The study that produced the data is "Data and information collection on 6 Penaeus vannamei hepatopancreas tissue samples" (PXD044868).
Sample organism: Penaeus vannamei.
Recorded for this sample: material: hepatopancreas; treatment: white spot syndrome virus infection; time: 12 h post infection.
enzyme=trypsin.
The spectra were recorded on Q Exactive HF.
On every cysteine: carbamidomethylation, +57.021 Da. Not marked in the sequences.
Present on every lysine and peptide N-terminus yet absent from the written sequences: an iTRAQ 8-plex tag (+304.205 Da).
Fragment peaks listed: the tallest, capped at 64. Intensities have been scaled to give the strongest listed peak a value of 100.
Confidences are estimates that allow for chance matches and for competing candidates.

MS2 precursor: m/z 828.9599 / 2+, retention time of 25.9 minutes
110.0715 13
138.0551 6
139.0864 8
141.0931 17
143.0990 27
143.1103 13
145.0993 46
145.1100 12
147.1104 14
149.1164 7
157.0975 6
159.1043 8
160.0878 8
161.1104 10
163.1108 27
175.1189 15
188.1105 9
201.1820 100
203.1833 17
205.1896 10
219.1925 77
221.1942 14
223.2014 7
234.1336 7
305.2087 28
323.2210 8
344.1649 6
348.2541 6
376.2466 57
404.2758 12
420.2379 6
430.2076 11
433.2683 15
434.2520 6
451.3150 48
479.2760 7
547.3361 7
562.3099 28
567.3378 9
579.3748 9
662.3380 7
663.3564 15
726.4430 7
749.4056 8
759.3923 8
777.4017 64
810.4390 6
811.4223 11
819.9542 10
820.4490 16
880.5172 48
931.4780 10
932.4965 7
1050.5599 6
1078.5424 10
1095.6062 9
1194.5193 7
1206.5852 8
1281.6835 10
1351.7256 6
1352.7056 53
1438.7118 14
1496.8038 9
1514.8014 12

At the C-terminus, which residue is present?
K = lysine.

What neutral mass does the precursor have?
Applying (m/z − 1.00728) × 2 yields 1655.905 Da.

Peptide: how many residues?
The peptide has 10 residues.

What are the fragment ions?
{"451.3150": "y_1 +K", "579.3748": "y_2 +Q", "726.4430": "y_3 +F", "880.5172": "y_5 +PG", "1095.6062": "y_7 +TN", "1281.6835": "y_9 +GE", "376.2466": "b_1 +A", "433.2683": "b_2 +G", "562.3099": "b_3 +E", "663.3564": "b_4 +T", "777.4017": "b_5 +N", "931.4780": "b_7 +PG", "1078.5424": "b_8 +F", "1206.5852": "b_9 +Q", "759.3923": "b_5-H2O", "348.2541": "a_1", "749.4056": "a_5", "819.9542": "precursor-H2O++", "820.4490": "precursor-NH3++", "430.2076": "PGFQ internal", "305.2087": "cleaved tag"}

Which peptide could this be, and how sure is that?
{"AGETNPGFQK": "99%"}

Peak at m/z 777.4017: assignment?
The peak at m/z 777.4017 is b_5: the first 5 residues (AGETN), charge 1+.

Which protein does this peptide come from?
Putative G-protein coupled receptor Mth2-like (C7M84_023942, A0A3R7NBS9), residues 162 to 171.

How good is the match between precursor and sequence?
The deviation from the calculated m/z of 828.9619 is -2.4 ppm.